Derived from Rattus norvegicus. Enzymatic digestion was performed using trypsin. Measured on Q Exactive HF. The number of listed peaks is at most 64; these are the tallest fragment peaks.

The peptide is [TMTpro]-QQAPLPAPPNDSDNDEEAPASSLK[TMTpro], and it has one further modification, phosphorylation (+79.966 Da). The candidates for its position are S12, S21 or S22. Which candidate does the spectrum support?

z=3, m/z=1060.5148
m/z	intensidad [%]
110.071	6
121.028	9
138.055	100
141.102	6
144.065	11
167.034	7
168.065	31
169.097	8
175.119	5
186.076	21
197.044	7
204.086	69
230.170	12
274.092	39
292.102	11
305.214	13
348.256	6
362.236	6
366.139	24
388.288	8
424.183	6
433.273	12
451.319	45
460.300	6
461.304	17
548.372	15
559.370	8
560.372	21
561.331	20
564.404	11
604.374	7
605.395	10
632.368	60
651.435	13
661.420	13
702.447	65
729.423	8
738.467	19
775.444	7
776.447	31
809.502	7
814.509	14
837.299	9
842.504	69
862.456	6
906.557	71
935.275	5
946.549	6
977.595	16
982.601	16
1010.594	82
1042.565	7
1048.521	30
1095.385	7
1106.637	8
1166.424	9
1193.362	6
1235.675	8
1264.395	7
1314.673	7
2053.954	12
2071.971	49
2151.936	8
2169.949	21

The modified site is S12, giving [TMTpro]-QQAPLPAPPNDS[Phospho]DNDEEAPASSLK[TMTpro]. Ion(s) y4 at 738.467, y6 at 906.557 and y7 at 977.595: match for S12, no match for S21. Placement on S12 fits y4 at 738.467, y6 at 906.557 and y7 at 977.595; placement on S22 does not.

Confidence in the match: confident, 99%
Peak labels:
1010.594	b7
906.557	y6
842.504	b5
632.368	b3
2071.971	y17-H3PO4
451.319	y1
2169.949	y17
561.331	b2
738.467	y4
977.595	y7
982.601	a7
814.509	a5
651.435	y3
305.214	cleaved tag
433.273	b1
564.404	y2
169.097	int. AP
1106.637	y8
2151.936	y17-H2O
729.423	b4
1235.675	y9
809.502	y5
604.374	a3
424.183	int. PPND
141.102	int. AP-CO